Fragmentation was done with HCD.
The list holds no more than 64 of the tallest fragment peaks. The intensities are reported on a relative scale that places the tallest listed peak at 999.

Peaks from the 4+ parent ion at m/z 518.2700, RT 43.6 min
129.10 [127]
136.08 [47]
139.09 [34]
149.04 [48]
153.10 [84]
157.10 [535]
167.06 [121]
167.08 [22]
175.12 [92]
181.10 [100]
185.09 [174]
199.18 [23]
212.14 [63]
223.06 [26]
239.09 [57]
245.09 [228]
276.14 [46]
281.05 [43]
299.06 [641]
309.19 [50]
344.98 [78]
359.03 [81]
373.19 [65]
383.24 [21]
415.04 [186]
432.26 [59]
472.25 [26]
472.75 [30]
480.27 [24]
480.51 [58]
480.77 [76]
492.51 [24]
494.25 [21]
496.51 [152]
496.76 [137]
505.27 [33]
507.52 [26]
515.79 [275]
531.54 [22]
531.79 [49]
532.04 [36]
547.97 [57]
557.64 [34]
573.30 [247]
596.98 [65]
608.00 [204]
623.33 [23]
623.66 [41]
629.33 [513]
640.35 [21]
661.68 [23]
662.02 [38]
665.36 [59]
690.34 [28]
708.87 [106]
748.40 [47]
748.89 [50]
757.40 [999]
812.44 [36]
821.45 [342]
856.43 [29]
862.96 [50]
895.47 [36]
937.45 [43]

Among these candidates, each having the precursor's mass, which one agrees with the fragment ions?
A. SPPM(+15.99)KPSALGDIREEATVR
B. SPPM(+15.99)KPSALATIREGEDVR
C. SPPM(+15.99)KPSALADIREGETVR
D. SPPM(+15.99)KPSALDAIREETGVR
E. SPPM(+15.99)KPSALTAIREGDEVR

The peptide is SPPM(+15.99)KPSALDAIREETGVR (D). Per candidate, the matched b and y ions number 13 for A, 13 for B, 14 for C, 16 for D and 13 for E.

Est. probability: 0.99
Fragment annotation: 757.40 y14++ | 157.10 a2+ | 629.33 y17+++ | 821.45 y15++ | 515.79 y9++ | 573.30 y10++ | 245.09 int. PM(+15.99) | 185.09 b2+ | 496.51 y18++++ | 496.76 y18++++ iso1 | 708.87 y13++ | 175.12 y1+ | 373.19 int. PM(+15.99)K | 596.98 y16+++ | 432.26 y4+ | 665.36 y12++ | 547.97 y15+++ | 748.89 y14-NH3++ | 748.40 y14-H2O++ | 276.14 int. M(+15.99)K | 662.02 y18+++ iso1 | 812.44 y15-H2O++ | 505.27 y14+++ | 690.34 y6+ | 472.25 y17++++ | 480.27 y8++ | 661.68 y18+++ | 167.08 b2-H2O+